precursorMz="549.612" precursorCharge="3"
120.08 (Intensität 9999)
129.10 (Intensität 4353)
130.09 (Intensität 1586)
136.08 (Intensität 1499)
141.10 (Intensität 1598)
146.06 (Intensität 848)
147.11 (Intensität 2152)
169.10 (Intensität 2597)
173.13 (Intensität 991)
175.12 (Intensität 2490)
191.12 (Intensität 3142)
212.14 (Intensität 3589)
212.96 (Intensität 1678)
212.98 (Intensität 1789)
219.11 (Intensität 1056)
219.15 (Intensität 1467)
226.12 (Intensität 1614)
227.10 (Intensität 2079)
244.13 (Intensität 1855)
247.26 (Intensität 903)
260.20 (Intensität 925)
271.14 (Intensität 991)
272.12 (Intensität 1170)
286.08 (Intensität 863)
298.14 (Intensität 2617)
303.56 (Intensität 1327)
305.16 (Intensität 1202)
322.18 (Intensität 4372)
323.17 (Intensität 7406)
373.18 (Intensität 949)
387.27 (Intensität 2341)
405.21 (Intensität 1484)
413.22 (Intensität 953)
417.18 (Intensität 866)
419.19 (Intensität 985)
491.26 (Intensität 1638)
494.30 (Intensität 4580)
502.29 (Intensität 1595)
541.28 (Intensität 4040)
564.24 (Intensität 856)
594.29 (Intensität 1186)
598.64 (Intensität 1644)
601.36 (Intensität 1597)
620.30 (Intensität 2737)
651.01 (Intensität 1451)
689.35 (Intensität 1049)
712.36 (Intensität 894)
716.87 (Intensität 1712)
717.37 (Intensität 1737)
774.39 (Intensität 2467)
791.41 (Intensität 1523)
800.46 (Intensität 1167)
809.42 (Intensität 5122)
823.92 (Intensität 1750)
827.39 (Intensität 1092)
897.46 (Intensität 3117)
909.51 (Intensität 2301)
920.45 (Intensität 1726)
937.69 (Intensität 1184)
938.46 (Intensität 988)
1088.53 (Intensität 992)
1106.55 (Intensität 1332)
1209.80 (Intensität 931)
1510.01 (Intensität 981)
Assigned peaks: 147.11 y(1) +K; 494.30 y(4) +TFV; 712.36 y(5) +W(+31.99); 809.42 y(6) +P; 405.21 y(6)++; 938.46 y(7) +E; 1106.55 y(9) +PA; 219.11 b(2) +FA; 413.22 b(4) +PP; 541.28 b(5) +Q; 129.10 y(1)-H2O; 130.09 y(1)-NH3; 791.41 y(6)-H2O; 920.45 y(7)-H2O; 191.12 a(2); 298.14 internal PAE; 323.17 internal PPQ; 417.18 internal PW(+31.99)T; 491.26 internal PPQPA; 620.30 internal PPQPAE; 120.08 imm(F)
Candidate: FAPPQPAEPW(+31.99)TFVK (90%)
Monoisotopic mass: 1645.8140 Da
Intensity explained: 47%
Cleavages seen: 8 of 13
Neutral mass: 1645.814 Da

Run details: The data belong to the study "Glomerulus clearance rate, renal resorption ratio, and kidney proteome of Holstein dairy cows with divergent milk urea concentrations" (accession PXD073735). Sample from Bos taurus. Protease for the digest: trypsin. Acquisition instrument: Q Exactive HF.